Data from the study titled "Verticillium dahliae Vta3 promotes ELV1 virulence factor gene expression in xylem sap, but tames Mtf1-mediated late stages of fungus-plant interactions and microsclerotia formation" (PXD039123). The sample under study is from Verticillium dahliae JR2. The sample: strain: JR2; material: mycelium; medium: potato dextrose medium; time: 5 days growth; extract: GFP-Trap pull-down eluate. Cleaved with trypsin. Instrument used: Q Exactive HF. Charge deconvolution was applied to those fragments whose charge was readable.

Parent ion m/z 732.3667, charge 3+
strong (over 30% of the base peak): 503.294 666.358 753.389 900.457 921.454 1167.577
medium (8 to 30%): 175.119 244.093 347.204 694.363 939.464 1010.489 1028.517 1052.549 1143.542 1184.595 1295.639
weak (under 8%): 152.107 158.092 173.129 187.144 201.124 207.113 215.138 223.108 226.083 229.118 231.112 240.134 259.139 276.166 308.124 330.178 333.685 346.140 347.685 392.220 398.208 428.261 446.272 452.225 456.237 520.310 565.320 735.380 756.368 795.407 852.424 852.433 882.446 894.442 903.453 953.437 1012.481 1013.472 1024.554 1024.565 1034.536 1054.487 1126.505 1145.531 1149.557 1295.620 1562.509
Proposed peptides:
* LTGRHETGSIDQFSYGVATR (confidence 99%)
PTMs: none
Mass error: +0.7 ppm
Explained intensity: 86%
Cleavages seen: 17 of 19
Fragment ions:
m/z 158.092: y1-NH3
m/z 173.129: SI-CO internal
m/z 175.119: y1
m/z 187.144: a2
m/z 201.124: SI internal
m/z 215.138: b2
m/z 229.118: ID internal
m/z 244.093: DQ internal
m/z 259.139: y2-NH3
m/z 276.166: y2
m/z 308.124: SYG internal
m/z 330.178: y3-NH3
m/z 333.685: y6^2
m/z 347.204: y3
m/z 347.685: b6^2
m/z 398.208: b7^2
m/z 428.261: b4
m/z 446.272: y4
m/z 503.294: y5
m/z 565.320: b5
m/z 666.358: y6
m/z 694.363: b6
m/z 735.380: y7-H2O
m/z 753.389: y7
m/z 756.368: b14-H2O^2
m/z 795.407: b7
m/z 852.433: b8
m/z 882.446: y8-H2O
m/z 900.457: y8
m/z 921.454: b9-H2O
m/z 939.464: b9
m/z 1024.554: a10
m/z 1028.517: y9
m/z 1034.536: b10-H2O
m/z 1052.549: b10
m/z 1143.542: y10
m/z 1149.557: b11-H2O
m/z 1167.577: b11
m/z 1295.639: b12